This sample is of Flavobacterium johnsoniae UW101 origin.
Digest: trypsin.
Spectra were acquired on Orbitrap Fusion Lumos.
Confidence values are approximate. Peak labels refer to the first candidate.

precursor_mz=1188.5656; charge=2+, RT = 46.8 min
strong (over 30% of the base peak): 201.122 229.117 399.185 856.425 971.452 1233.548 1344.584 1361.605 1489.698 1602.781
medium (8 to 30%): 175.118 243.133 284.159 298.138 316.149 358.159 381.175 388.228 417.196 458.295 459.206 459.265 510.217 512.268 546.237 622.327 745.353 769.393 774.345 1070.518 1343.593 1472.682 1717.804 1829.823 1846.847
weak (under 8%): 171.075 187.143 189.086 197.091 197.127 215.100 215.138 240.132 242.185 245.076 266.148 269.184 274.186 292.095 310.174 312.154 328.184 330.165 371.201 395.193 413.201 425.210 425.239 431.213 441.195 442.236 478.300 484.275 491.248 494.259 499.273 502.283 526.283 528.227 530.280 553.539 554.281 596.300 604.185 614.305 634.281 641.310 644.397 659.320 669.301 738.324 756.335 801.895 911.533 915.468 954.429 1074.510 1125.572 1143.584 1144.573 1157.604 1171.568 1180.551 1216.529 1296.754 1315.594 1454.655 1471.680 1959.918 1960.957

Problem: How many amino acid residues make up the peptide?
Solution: 20 residues.

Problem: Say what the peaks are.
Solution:
175.118 y1 +R
274.186 y2 +V
388.228 y3 +N
459.265 y4 +A
622.327 y5 +Y
769.393 y6 +F
856.425 y7 +S
971.452 y8 +D
1070.518 y9 +V
1233.548 y10 +M[Dioxidation]
1361.605 y11 +Q
1489.698 y12 +K
745.353 y12²⁺
1602.781 y13 +I
801.895 y13²⁺
1717.804 y14 +D
1846.847 y15 +E
1959.918 y16 +L
1074.510 y18²⁺ +ST
229.117 b2 +DI
316.149 b3 +S
417.196 b4 +T
530.280 b5 +L
659.320 b6 +E
774.345 b7 +D
1143.584 b10 +IKQ
371.201 y3-NH3
442.236 y4-NH3
954.429 y8-NH3
1216.529 y10-NH3
1343.593 y11-H2O
1344.584 y11-NH3
1471.680 y12-H2O
1472.682 y12-NH3
1829.823 y15-NH3
298.138 b3-H2O
399.185 b4-H2O
512.268 b5-H2O
641.310 b6-H2O
756.335 b7-H2O
1125.572 b10-H2O
201.122 a2
502.283 a5
171.075 int. ST-H2O
187.143 int. TL-CO
189.086 int. ST
197.127 int. TL-H2O
215.100 int. VD
215.138 int. TL
242.185 int. IK
243.133 int. LE
245.076 int. ED
292.095 int. QM[Dioxidation]
358.159 int. LED
431.213 int. STLE
459.206 int. TLED

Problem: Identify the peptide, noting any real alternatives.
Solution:
  DISTLEDIKQM[Dioxidation]VDSFYANVR: 90%

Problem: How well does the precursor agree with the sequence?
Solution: The calculated value is m/z 1188.5730, and the resulting error is -6.2 ppm.

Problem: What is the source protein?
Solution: Truncated hemoglobins-like protein (Fjoh_1904, A5FIM9), residues 29 to 48.

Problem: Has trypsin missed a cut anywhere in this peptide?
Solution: It contains 1, located after K9.